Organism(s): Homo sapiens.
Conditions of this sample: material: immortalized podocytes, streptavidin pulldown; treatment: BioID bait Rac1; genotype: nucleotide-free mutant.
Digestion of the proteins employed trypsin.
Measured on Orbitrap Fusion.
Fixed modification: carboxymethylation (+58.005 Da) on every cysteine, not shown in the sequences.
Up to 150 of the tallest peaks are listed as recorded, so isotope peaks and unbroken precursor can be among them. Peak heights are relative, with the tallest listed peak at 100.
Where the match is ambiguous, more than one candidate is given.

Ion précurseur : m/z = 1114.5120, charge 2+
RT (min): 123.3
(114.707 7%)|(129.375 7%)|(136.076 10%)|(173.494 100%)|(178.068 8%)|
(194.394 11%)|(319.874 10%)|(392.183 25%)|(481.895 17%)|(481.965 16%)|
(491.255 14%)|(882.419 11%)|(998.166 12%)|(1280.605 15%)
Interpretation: VYEVVNEDPETAFCTLANR - toss-up
Fragment annotation: 882.419 [y7]; 1280.605 [y11]; 392.183 [b3]; 491.255 [b4]; 136.076 [imm. Y]